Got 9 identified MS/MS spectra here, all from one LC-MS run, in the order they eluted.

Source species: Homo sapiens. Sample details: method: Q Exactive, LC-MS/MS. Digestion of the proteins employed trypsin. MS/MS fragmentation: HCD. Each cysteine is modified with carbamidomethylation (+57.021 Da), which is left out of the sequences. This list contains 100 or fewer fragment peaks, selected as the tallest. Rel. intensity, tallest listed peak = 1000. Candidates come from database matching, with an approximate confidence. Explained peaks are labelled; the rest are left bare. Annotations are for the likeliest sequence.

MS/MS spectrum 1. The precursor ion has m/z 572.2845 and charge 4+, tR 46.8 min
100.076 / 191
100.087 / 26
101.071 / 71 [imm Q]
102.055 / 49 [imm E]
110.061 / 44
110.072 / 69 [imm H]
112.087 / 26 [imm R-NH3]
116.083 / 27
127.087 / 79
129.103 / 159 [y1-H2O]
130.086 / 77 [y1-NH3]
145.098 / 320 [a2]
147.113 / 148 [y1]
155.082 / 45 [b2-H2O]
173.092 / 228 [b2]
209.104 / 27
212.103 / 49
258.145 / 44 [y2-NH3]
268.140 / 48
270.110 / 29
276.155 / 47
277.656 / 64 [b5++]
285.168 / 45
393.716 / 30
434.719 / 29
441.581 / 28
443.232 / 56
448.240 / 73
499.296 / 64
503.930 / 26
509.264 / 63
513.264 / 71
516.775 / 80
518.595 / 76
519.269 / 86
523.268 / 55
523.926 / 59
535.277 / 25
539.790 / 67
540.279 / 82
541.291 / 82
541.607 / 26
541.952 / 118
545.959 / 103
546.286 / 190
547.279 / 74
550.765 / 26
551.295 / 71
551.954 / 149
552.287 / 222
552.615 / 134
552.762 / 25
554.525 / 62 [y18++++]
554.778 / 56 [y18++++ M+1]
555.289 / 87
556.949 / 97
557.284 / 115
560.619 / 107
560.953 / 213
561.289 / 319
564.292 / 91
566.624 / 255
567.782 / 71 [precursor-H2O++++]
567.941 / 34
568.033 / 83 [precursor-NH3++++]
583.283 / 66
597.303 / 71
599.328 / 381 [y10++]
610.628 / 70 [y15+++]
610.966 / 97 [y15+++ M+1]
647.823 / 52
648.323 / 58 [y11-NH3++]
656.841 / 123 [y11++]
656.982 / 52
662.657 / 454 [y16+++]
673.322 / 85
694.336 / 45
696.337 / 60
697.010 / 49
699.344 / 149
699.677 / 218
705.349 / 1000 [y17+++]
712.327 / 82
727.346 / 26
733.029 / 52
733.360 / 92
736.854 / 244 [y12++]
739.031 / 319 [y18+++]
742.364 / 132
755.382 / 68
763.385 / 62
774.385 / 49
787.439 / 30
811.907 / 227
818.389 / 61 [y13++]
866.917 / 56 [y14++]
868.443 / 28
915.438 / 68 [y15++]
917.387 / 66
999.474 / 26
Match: ATQRPPYCDGTHRSERVQK - near certain
Molecular formula: C94H152N34O31S; Share of listed intensity explained: 43%; Bond coverage: 10 of 18

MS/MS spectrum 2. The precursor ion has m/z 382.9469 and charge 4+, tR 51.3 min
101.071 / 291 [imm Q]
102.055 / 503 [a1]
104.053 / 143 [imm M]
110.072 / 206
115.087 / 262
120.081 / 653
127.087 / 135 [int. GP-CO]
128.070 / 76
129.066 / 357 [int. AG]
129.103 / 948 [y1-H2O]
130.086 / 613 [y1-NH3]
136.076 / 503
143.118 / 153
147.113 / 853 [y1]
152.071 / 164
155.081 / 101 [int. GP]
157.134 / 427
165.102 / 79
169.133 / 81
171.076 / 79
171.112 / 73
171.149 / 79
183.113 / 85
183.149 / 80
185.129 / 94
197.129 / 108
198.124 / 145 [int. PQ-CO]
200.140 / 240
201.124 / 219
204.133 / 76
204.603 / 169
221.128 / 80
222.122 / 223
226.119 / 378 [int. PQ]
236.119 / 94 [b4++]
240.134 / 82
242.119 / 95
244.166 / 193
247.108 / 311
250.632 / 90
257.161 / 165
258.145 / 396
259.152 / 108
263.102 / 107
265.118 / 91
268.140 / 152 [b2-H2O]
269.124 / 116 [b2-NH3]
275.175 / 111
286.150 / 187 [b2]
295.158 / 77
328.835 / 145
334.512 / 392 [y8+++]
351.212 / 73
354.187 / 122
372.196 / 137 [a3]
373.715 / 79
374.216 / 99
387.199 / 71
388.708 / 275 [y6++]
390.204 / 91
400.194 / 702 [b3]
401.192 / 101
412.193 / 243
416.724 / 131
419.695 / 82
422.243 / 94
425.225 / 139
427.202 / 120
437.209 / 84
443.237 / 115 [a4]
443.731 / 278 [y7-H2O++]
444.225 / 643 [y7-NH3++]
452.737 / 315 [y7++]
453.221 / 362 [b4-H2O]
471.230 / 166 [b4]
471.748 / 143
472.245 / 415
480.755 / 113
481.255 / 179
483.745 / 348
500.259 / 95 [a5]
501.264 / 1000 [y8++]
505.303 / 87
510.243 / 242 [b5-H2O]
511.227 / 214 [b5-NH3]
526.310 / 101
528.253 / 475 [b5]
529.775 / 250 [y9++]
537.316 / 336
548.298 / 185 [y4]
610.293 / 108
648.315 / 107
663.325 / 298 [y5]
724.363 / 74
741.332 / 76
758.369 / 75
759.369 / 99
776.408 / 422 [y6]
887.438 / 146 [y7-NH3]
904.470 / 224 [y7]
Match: ERNAGPQIDRNMK - near certain
Molecular formula: C61H105N23O21S; Share of listed intensity explained: 55%; Bond coverage: 9 of 12

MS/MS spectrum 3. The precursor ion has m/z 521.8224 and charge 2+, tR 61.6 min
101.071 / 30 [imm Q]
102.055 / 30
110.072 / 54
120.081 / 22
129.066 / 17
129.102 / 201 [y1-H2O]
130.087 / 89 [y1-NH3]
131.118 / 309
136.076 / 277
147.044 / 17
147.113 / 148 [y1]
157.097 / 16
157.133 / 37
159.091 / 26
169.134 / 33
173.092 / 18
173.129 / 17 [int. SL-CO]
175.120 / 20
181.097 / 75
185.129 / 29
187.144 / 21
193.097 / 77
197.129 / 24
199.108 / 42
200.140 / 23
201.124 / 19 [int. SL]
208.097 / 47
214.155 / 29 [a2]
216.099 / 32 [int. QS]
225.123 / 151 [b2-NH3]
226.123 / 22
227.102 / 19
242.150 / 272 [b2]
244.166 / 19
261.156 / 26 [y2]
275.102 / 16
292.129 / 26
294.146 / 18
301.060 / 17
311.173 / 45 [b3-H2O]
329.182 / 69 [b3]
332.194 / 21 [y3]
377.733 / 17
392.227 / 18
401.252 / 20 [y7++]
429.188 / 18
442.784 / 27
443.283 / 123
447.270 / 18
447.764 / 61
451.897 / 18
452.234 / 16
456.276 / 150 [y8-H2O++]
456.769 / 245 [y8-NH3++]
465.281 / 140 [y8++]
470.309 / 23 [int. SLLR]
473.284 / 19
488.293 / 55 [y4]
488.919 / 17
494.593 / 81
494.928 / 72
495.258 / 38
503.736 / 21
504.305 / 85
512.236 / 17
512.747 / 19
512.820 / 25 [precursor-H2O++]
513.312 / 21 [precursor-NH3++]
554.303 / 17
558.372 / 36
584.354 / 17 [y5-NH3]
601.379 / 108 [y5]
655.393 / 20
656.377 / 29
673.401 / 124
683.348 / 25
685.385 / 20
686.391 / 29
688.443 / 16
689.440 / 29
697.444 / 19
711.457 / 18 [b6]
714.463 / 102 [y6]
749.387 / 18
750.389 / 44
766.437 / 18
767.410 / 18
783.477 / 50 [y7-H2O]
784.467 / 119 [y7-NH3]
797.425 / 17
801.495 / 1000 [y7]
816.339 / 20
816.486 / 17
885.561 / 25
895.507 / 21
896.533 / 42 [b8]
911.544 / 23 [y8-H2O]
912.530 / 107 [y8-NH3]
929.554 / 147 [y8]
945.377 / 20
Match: IQSLLRANK - near certain
Molecular formula: C45H83N15O13; Share of listed intensity explained: 58%; Bond coverage: 8 of 8

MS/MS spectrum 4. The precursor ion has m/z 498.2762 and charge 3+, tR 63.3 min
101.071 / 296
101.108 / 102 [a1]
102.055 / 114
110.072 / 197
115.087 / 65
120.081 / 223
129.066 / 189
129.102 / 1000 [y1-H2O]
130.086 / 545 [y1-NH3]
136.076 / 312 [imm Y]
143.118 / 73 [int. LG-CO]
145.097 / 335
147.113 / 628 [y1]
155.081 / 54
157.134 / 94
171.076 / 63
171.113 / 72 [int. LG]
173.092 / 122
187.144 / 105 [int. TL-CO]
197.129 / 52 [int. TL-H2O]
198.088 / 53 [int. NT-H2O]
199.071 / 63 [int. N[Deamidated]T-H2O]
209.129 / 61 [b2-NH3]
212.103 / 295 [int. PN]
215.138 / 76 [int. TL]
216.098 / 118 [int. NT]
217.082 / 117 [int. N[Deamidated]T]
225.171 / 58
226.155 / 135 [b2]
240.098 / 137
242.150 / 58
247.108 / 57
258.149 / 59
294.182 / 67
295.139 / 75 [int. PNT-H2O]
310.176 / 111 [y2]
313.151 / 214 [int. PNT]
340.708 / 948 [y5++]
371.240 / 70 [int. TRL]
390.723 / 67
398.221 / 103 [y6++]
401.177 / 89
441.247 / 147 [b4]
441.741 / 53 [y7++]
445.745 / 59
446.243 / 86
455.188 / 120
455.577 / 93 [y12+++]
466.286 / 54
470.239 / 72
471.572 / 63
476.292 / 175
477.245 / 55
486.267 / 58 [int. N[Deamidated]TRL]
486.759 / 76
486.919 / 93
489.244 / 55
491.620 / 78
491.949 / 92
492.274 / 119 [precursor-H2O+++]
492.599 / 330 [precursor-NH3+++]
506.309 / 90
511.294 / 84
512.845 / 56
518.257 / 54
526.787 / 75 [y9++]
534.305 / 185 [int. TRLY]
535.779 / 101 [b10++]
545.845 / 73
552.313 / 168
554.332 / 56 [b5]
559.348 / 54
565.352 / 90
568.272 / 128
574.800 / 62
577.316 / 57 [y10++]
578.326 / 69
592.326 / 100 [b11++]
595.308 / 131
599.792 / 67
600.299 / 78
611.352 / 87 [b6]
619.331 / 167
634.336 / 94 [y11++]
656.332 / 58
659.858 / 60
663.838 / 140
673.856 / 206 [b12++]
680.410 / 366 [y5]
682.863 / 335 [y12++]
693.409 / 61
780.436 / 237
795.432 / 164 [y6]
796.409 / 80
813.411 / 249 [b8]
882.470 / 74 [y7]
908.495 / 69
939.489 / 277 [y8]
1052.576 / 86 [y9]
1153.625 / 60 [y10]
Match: KPNTLGSN[Deamidated]TRLYK - near certain
Molecular formula: C65H109N19O21; Share of listed intensity explained: 61%; Bond coverage: 11 of 12

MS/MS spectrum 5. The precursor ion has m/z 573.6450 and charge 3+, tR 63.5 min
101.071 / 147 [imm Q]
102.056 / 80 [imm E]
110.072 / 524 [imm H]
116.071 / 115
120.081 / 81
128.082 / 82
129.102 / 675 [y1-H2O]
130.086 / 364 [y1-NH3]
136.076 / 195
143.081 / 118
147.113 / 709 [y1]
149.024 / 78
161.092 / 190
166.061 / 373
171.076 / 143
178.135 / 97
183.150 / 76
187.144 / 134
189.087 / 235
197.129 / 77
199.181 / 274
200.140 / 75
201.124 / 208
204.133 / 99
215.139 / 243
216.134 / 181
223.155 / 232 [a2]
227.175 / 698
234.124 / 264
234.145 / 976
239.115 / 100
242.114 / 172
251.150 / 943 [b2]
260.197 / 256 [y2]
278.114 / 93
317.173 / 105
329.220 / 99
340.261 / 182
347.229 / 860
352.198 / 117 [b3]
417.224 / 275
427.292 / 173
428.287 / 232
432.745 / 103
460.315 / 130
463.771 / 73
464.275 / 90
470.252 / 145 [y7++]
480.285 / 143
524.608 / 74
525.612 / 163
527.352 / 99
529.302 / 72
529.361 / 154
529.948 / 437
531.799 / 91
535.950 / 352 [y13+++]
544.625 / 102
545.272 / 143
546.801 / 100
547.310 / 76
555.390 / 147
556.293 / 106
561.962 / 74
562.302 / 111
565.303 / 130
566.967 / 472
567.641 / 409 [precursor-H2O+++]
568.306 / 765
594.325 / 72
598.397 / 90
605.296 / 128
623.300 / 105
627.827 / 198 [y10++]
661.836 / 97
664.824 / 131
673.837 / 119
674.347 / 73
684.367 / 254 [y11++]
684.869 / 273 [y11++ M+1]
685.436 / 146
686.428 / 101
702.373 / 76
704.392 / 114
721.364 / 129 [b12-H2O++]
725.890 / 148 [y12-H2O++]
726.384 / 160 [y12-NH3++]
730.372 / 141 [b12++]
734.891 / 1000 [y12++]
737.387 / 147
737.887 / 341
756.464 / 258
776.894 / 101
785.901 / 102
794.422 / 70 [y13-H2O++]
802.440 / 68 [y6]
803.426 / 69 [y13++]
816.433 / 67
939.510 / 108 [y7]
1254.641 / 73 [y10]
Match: LHTLSVEHQREELK - near certain
Molecular formula: C74H123N23O24; Share of listed intensity explained: 36%; Bond coverage: 8 of 13

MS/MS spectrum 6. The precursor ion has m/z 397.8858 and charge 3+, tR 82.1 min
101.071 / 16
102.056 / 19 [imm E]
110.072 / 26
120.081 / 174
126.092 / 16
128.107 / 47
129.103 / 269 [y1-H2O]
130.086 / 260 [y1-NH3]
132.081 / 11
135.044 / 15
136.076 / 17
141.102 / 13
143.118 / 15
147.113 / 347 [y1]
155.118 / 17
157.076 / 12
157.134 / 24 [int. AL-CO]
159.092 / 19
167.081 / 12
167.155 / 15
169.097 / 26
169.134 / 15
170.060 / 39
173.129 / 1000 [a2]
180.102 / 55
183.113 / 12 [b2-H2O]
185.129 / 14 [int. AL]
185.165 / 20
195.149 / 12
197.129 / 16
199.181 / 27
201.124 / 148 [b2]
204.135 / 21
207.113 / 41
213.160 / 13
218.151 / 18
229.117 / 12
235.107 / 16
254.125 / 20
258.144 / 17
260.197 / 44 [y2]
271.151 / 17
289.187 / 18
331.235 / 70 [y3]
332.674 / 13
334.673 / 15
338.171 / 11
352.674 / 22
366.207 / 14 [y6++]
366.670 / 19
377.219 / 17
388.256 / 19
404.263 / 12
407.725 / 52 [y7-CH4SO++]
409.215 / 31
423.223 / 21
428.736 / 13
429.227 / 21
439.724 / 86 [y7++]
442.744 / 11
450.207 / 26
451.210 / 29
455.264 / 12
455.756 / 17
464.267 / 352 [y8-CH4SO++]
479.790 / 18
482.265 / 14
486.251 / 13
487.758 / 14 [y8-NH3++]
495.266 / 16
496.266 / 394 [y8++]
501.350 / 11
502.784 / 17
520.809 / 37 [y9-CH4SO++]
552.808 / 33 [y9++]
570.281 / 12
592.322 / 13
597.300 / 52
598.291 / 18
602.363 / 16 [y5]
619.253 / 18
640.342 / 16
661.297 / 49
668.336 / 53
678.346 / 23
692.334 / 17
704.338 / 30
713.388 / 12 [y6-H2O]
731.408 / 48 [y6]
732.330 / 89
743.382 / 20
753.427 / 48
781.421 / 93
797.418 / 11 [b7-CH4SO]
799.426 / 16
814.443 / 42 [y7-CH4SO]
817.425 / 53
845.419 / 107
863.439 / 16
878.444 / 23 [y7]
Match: SLLM[Oxidation]ERDALK - near certain
Molecular formula: C50H90N14O17S; Share of listed intensity explained: 63%; Bond coverage: 8 of 9

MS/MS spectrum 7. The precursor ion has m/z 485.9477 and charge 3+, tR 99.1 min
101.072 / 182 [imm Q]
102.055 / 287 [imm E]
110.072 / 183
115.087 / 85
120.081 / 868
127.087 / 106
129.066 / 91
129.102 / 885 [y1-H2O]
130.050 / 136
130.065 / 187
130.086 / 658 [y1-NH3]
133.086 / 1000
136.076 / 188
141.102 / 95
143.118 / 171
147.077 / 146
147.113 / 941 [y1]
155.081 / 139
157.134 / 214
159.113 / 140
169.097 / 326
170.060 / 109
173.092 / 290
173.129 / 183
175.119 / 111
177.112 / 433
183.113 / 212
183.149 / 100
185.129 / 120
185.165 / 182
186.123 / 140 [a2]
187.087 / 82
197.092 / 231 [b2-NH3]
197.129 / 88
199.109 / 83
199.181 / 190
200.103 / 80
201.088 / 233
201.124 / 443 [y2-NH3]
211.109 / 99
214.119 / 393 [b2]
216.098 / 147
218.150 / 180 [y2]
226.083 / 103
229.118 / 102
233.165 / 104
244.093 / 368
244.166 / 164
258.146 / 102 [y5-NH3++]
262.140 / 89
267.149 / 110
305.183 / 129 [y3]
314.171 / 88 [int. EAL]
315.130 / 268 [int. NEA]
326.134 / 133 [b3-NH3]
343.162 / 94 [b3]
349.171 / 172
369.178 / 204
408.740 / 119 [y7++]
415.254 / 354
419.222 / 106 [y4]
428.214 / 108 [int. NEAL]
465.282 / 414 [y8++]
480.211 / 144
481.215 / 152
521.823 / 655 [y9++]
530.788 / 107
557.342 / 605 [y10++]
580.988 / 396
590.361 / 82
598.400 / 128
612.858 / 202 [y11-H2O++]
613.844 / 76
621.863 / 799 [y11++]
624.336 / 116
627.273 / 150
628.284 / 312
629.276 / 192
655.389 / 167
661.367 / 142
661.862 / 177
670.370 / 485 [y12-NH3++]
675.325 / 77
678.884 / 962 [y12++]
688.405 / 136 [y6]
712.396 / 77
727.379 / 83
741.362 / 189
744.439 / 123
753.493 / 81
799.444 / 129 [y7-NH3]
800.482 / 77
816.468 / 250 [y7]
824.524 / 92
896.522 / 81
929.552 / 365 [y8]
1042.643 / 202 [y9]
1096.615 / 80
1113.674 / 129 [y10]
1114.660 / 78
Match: VNEALLQRINSAK - near certain
Molecular formula: C62H110N20O20; Share of listed intensity explained: 47%; Bond coverage: 11 of 12

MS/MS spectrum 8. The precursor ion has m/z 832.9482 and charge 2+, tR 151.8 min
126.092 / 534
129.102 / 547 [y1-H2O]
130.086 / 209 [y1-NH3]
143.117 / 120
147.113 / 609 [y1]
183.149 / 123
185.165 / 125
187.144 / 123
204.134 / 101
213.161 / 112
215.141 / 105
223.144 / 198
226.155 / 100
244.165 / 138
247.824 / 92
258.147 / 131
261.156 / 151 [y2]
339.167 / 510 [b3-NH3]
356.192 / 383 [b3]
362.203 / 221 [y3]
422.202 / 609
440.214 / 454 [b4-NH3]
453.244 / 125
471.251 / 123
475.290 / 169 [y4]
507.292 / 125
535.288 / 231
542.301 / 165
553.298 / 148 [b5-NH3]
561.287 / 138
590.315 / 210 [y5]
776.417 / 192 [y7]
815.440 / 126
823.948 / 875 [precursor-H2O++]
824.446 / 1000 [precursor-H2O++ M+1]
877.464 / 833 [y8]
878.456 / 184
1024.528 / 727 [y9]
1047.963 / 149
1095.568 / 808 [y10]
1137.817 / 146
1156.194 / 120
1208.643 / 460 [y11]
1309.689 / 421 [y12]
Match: [Acetyl]-QGKTLAFTSVDLTNK - very likely or QGK[Acetyl]TLAFTSVDLTNK - long shot
Positional isomers that this scan does not fully resolve.
Molecular formula: C73H121N19O25; Share of listed intensity explained: 68%; Bond coverage: 11 of 14

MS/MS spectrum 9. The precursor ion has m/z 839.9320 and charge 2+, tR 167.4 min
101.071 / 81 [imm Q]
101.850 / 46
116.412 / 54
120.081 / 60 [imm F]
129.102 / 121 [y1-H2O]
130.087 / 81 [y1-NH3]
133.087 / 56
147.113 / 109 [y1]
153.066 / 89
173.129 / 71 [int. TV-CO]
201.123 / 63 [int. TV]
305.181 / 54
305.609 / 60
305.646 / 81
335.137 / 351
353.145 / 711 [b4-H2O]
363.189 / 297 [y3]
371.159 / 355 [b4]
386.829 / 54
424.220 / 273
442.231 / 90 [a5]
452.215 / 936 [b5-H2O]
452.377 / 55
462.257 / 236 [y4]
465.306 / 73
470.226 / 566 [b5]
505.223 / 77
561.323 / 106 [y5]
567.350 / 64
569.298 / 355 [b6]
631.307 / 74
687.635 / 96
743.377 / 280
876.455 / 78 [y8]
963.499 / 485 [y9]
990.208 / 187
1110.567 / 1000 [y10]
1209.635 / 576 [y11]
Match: [Gln->pyro-Glu]-QASTVVFSDTVVVSEK - near certain
Molecular formula: C74H119N17O27; Share of listed intensity explained: 76%; Bond coverage: 9 of 15